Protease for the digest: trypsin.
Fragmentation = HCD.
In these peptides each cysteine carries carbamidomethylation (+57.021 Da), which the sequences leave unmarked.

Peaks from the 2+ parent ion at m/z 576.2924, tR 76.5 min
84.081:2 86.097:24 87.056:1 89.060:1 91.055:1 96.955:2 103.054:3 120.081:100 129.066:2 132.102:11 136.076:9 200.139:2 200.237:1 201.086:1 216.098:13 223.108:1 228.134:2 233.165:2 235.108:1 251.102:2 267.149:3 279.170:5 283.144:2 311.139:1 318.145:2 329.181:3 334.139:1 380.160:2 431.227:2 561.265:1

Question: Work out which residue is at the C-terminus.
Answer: Residue: leucine or isoleucine (L/I).

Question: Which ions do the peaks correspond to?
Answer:
y1: 132.102
y2: 279.170
b2: 216.098
b3: 329.181
internal NI-CO: 200.139
internal SY-CO: 223.108
internal NI: 228.134
internal FS: 235.108
internal SY: 251.102
internal YF-CO: 283.144
internal YF: 311.139
imm L/I: 86.097
imm N: 87.056
imm F: 120.081
imm Y: 136.076

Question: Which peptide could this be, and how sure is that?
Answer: TNIFSYFFL
Chance of being right: 0.90

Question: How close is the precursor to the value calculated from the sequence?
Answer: Calculated m/z 576.2922 implies an error of +0.3 ppm.